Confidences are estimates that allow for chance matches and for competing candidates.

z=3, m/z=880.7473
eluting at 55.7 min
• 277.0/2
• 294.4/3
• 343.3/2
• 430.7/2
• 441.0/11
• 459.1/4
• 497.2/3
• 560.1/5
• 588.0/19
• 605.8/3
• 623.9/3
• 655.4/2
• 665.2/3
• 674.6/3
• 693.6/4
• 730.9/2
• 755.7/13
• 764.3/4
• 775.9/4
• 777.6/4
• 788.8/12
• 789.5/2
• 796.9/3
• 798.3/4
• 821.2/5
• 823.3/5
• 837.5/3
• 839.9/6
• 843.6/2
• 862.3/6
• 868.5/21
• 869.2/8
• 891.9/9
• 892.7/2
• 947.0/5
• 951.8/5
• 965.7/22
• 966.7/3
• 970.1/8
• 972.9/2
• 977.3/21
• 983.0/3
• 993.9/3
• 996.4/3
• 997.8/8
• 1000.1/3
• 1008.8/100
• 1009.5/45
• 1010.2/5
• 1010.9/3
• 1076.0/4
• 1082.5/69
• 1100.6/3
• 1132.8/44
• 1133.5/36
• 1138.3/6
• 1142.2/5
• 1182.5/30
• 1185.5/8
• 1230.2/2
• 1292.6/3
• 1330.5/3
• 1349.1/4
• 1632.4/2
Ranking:
1. EM[Oxidation]VTFSM[Oxidation]DDFLAEVQSEIKNFK, probability 90%
Matched intensity: 49%; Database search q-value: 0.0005; Protein match: Threonine--tRNA ligase (thrS, A0A2T5IQX5); Order not fixed by the main ion series: E1-M2, D8-L11, A12-E17, I18-K22
Fragment matches: b(2) (277.0), b(4)-H2O (459.1), y(19)³⁺ (755.7), y(20)³⁺ (788.8), y(15)²⁺ (891.9), y(16)²⁺ (965.7), b(17)²⁺ (996.4), y(17)²⁺ (1008.8), y(18)²⁺ (1082.5), y(19)²⁺ (1132.8), y(20)²⁺ (1182.5), y(11) (1292.6), b(11)-H2O (1330.5)

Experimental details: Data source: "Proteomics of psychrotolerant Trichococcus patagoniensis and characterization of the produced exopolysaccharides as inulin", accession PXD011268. In terms of species, the sample is from Trichococcus patagoniensis. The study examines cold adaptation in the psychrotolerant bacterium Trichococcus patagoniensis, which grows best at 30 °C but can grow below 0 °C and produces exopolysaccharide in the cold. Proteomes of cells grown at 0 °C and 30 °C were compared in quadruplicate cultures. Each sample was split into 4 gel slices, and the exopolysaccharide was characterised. Sample details: strain: DSM 18806T; material: cells; treatment: growth at 30 °C; extract: French press lysate, in-gel tryptic digest; fraction: gel slice a. Enzymatic digestion was performed using trypsin. Fragmentation was carried out by CID, with LTQ Orbitrap as the instrument. Fragment masses are of low resolution, good to about 0.5 m/z.